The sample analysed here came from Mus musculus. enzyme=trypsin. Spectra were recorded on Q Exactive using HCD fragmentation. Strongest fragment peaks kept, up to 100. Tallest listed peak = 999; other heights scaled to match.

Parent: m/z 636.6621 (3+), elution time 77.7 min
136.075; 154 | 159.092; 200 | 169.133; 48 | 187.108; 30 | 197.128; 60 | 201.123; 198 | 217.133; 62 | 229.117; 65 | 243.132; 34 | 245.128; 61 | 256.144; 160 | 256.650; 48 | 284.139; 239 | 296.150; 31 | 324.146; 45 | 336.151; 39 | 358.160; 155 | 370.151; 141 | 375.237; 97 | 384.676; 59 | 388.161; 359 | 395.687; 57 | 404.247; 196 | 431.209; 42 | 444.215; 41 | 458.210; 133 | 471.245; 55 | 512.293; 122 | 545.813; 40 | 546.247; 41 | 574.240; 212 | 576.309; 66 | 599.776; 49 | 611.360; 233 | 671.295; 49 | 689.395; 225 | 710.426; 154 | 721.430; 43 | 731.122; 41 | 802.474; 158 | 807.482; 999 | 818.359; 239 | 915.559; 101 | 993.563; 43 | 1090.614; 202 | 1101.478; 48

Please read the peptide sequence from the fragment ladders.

Neutral precursor mass: 1906.964 Da, from m/z 636.6621 at charge 3+.

y ions: C-terminus first, starting mass water plus a proton (19.018):
y? 375.237: +356.219 = residues not identified by this step
y? 512.293: +137.056 = H
y? 611.360: +99.067 = V
y? 710.426: +99.066 = V
y? 807.482: +97.056 = P
y? 993.563: +186.081 = W
y? 1090.614: +97.051 = P
Remaining mass between the last y ion and MH+: 817.36 = residues not identified by this step

b ions in order from the N-terminus, measured from a proton (1.007):
b? 388.161: +387.154 = residues not identified by this step
b? 574.240: +186.079 = W
b? 671.295: +97.055 = P
b? 818.359: +147.064 = F

That gives <gap 387.154>WPFPWPVVH<gap 356.219>; these steps do not settle the rest.

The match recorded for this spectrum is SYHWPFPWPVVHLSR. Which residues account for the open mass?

387.154 Da is SYH, whose residues add up to 387.154.
356.219 Da is LSR, whose residues add up to 356.217.
Total: 1906.963 Da calculated, 1906.964 Da from the precursor.

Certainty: firm, 99%
Explained peaks: 807.482 -> y7+, 388.161 -> b3+, 284.139 -> internal WP, 818.359 -> b6+, 611.360 -> y5+, 574.240 -> b4+, 1090.614 -> y9+, 159.092 -> imm W, 201.123 -> internal LS, 404.247 -> y7++, 256.144 -> internal WP-CO, 710.426 -> y6+, 136.075 -> imm Y, 370.151 -> b3-H2O+, 458.210 -> b7++, 512.293 -> y4+, 375.237 -> y3+, 217.133 -> internal PF-CO, 245.128 -> internal PF, 197.128 -> internal PV, 671.295 -> b5+, 599.776 -> b9++, 169.133 -> internal PV-CO, 256.650 -> y4++, 324.146 -> internal HW, 993.563 -> y8+, 431.209 -> internal WPF, 546.247 -> a4+, 545.813 -> y9++, 336.151 -> b5++, 296.150 -> internal HW-CO